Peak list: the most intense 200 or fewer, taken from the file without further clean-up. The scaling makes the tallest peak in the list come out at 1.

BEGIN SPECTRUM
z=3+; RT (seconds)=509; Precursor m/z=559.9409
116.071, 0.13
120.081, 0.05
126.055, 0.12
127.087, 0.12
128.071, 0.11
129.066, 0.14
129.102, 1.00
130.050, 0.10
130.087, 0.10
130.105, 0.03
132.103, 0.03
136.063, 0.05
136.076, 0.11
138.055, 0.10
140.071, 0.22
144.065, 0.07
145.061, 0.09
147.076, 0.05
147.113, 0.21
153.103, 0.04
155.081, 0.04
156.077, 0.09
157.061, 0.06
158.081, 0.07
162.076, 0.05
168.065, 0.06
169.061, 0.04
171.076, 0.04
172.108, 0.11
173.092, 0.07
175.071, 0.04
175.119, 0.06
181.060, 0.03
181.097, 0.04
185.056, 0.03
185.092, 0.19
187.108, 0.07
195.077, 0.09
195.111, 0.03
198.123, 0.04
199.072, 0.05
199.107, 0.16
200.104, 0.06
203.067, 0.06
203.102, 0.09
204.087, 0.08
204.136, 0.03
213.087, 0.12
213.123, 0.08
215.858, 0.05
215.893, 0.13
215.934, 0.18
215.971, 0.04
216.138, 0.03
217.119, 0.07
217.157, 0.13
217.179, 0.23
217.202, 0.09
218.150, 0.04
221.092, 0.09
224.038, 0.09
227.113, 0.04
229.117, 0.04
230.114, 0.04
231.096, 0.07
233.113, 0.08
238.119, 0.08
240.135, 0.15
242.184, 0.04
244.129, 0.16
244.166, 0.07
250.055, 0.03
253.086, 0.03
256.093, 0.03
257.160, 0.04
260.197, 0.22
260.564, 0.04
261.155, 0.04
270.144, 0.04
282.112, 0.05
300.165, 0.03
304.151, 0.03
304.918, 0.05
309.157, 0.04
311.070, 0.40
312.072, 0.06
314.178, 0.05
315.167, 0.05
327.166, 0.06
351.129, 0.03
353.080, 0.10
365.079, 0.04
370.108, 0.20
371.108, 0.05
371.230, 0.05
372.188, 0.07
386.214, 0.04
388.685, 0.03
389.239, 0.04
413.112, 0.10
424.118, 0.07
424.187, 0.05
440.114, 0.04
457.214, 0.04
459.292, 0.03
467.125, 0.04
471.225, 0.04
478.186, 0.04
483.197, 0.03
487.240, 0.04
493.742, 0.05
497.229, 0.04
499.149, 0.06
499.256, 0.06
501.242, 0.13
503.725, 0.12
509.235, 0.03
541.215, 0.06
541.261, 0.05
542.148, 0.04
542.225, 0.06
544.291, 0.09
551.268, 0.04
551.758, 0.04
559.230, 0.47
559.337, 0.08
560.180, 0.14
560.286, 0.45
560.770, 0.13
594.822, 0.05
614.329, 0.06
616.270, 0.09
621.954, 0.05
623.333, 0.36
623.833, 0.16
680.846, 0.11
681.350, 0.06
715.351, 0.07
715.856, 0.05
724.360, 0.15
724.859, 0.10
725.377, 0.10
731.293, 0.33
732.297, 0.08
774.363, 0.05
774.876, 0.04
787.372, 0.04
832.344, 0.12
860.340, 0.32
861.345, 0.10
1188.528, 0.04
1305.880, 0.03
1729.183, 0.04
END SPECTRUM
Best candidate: ETSDGTSRQEQAQLK - near certain
Calculated monoisotopic mass: 1676.7966 Da
Explained intensity: 23%
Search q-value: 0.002
Neutral mass: 1676.801 Da
Stretches of unproven order: S7-Q11, A12-Q13
Ions assigned: 147.11 -> y1+, 260.20 -> y2+, 459.29 -> y4+, 544.29 -> y9++, 594.82 -> y10++, 623.33 -> y11++, 680.85 -> y12++, 724.36 -> y13++, 774.88 -> y14++, 231.10 -> b2+, 129.10 -> y1-H2O+, 130.09 -> y1-NH3+, 242.18 -> y2-H2O+, 371.23 -> y3-NH3+, 614.33 -> y11-H2O++, 715.35 -> y13-H2O++, 213.09 -> b2-H2O+, 203.10 -> a2+, 130.11 -> y1-H2O+ M+1, 623.83 -> y11++ M+1, 681.35 -> y12++ M+1, 715.86 -> y13-H2O++ M+1, 724.86 -> y13++ M+1

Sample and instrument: The origin of the sample is Hermetia illucens. Recorded for this sample: material: whole larvae; time: fifth-instar larvae, 24 h after challenge; treatment: untreated control; extract: 8 M urea lysate, ultrafiltration filtrate (peptides). Proteolytic digestion was not part of the sample preparation. MS/MS on Q Exactive HF-X, fragmentation by HCD.